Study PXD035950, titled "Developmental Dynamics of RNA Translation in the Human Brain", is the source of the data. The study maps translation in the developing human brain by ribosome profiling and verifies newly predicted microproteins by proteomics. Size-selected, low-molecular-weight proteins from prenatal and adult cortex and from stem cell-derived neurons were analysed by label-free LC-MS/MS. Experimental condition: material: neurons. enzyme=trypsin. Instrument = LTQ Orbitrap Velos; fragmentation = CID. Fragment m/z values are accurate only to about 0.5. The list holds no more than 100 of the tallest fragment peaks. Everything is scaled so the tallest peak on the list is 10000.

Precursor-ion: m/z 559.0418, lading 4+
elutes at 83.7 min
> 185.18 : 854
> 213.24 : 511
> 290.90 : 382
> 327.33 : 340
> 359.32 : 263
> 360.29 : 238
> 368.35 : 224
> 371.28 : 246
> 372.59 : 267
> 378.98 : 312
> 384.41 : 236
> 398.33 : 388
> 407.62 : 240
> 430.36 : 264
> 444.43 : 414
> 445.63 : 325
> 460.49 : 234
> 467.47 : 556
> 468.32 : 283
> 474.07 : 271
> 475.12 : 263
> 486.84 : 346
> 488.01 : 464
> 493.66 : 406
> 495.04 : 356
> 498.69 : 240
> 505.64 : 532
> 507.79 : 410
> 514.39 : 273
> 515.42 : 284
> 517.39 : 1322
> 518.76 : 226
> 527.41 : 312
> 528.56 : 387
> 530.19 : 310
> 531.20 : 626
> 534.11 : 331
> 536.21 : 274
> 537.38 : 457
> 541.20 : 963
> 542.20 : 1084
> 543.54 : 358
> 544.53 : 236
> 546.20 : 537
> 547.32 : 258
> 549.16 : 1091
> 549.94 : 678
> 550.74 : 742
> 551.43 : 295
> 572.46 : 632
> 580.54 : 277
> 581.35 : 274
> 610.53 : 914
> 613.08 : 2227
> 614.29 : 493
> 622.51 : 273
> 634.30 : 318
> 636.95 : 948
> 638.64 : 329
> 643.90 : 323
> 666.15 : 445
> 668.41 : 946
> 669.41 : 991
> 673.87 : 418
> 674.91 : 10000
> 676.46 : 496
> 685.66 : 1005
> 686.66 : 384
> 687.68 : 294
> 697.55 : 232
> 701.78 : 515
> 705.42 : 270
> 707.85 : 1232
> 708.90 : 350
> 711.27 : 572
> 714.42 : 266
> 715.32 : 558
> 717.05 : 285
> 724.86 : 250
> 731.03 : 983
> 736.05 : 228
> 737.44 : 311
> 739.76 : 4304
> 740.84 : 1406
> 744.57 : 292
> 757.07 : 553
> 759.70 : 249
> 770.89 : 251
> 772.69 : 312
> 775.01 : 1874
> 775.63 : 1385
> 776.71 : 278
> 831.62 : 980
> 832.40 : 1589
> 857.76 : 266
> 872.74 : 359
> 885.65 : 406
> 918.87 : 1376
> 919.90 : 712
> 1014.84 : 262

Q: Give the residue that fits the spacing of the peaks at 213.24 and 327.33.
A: Measured gap 114.09 versus residue mass 114.04: a match to asparagine (N).

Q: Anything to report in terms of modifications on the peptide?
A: The answer is yes: propionamide on C5.

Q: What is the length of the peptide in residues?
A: Number of residues: 19.

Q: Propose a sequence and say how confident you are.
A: LVNAC[+71.0371]LAEELPHIHAFEQK
P(correct): 99%
Alternatives: none found

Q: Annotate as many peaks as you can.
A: a2 (185.18), b2 (213.24), b3 (327.33), b4 (398.33), y4 (551.43), y10++ (610.53), b11++ or y15+++ (613.08), b6-NH3 or y17-H2O+++ (668.41), y11++ (674.91), y12++ (739.76), y13++ (775.01), y14++ (831.62), y15++ (918.87)

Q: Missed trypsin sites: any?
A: Missed sites: 0.